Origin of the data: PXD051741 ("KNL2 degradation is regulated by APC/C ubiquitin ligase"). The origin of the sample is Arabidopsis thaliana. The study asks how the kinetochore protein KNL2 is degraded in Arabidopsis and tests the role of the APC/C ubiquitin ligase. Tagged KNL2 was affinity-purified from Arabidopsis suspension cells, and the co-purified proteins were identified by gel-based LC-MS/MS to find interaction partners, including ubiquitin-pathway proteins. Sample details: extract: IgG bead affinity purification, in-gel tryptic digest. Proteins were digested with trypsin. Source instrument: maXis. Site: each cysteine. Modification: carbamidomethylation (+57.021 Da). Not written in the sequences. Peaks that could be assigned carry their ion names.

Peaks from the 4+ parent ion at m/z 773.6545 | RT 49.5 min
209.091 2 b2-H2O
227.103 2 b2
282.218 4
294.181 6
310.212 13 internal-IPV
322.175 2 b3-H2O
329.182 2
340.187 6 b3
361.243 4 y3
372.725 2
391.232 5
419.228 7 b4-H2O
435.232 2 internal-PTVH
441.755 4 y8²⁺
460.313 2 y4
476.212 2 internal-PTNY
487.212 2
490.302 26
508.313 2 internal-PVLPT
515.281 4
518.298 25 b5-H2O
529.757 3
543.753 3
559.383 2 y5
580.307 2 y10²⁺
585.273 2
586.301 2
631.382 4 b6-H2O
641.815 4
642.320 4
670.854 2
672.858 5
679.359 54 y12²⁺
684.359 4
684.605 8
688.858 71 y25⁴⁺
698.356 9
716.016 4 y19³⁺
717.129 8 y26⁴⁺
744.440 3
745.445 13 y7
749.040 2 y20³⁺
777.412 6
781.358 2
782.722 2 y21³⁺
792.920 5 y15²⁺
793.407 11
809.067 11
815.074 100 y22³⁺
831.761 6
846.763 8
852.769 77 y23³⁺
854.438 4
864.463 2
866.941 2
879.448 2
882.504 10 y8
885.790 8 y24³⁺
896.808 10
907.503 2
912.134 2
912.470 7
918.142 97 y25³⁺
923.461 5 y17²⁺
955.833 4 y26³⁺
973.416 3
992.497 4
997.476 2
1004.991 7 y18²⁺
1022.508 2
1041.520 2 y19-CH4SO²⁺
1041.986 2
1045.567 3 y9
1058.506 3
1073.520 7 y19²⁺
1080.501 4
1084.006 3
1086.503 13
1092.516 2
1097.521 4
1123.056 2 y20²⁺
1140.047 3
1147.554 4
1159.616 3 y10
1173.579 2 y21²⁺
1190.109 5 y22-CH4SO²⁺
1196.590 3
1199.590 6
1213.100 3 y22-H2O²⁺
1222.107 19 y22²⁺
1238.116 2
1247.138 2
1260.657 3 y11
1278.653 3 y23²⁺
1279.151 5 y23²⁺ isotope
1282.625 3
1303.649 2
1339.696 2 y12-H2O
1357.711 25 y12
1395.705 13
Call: EPIPVLPTVHYNM[Oxidation]GGIPTNYHGEVVTIK 0.99
Elemental formula: C141H219N35O41S
Theoretical neutral mass: 3090.5848 Da
Error: +1.3 ppm
Share of listed intensity explained: 71%
Species: Arabidopsis thaliana
Measured neutral mass: 3090.589 Da
Residues whose order the peaks leave open: E1-P2, N12-M13, G14-I16, G22-E23, T26-K28